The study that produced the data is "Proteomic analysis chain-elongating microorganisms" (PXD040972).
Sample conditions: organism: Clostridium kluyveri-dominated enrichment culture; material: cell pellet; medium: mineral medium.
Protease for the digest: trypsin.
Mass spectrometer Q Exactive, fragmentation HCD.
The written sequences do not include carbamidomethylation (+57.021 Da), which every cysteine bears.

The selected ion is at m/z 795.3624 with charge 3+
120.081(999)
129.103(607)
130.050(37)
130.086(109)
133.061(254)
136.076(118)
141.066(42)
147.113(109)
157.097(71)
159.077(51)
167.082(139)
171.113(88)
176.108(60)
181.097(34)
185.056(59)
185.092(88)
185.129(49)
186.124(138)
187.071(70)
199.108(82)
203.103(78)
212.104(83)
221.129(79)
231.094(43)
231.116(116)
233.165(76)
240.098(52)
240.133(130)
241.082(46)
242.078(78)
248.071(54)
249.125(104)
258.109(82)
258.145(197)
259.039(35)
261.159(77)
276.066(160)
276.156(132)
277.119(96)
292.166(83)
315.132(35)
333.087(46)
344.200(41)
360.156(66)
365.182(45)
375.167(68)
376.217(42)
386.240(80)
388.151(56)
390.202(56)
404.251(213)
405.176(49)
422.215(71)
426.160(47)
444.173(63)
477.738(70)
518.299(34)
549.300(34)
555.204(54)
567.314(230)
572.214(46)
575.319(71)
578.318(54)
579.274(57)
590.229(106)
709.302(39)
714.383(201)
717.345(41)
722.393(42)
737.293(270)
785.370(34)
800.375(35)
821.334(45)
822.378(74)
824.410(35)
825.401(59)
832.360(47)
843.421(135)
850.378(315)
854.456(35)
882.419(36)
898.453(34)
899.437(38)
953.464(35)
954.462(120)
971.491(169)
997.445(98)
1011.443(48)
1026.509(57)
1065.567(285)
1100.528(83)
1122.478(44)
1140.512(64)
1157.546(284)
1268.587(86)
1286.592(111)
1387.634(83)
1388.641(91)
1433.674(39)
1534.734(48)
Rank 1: DCGKEFIFTEGEQEFYKEK
Match confidence: very strong, 99%
Modified residues: only the fixed ones
Elemental formula: C107H154N24O36S
Theoretical neutral mass: 2383.0678 Da
Backbone bonds with an ion: 17 of 18
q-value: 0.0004
Measured neutral mass: 2383.065 Da
What each peak is: immonium F (120.08) | y_1-H2O (129.10) | y_1-NH3 (130.09) | immonium Y (136.08) | y_1 (147.11) | internal EG-CO (159.08) | internal GK (186.12) | internal EG (187.07) | internal FT-CO (221.13) | b_4++ (231.09) | internal FI-CO (233.17) | internal EQ-H2O (240.10) | a_2 (248.07) | internal FT (249.13) | internal EQ (258.11) | y_2-H2O (258.15) | internal FI (261.16) | b_2 (276.07) | y_2 (276.16) | internal EF (277.12) | internal YK (292.17) | internal GEQ (315.13) | b_3 (333.09) | y_3-H2O (386.24) | internal EFI (390.20) | y_3 (404.25) | internal QEF (405.18) | y_6++ (422.22) | internal EGEQ (444.17) | internal KEFI (518.30) | y_4-H2O (549.30) | y_4 (567.31) | b_5-H2O (572.21) | y_9++ (579.27) | b_5 (590.23) | a_6 (709.30) | y_5 (714.38) | b_6 (737.29) | a_7 (822.38) | b_7-H2O (832.36) | y_6 (843.42) | b_7 (850.38) | y_7-NH3 (954.46) | y_7 (971.49) | b_8 (997.45) | y_16++ (1026.51) | y_8 (1100.53) | y_9-NH3 (1140.51) | y_9 (1157.55) | y_10-H2O (1268.59) | y_10 (1286.59) | y_11 (1387.63) | y_11 iso1 (1388.64)